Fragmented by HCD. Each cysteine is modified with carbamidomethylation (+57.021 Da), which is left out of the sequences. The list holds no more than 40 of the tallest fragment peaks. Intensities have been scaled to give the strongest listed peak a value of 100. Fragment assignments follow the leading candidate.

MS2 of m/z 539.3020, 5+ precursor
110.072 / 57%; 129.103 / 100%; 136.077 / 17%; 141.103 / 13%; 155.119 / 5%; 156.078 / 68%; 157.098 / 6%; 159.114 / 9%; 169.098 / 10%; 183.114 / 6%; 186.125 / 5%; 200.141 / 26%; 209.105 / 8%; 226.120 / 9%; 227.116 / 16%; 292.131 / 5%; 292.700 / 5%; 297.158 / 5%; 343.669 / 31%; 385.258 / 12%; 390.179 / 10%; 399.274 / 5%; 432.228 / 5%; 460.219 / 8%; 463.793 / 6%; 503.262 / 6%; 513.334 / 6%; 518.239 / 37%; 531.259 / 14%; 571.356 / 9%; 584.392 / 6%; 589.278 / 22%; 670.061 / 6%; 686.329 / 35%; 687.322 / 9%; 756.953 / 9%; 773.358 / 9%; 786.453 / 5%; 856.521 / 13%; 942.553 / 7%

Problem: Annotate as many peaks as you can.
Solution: y1 (156.08), y2 (227.12), y3 (390.18), y5 (518.24), y6 (589.28), y7 (686.33), y7++ (343.67), y8 (773.36), b2 (200.14), b4 (399.27), b6 (584.39), b6++ (292.70), b10++ (463.79), b11++ (513.33), b17++ (856.52), y2-H2O (209.11), b2-NH3 (183.11), int VG-CO (129.10), int PA-CO (141.10), int VG (157.10), int PA (169.10), int GK (186.13), int PAG (226.12), int GAY (292.13), int PAGA (297.16), int KKAG (385.26), int PAGAY (460.22), int PAGAYA (531.26), imm H (110.07), imm Y (136.08)

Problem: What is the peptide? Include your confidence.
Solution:
  AKKAGKSVGVVTTTRVQHASPAGAYAH | secure

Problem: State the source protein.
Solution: Alkaline phosphatase, germ cell type (ALPG, P10696), residues 155 to 181.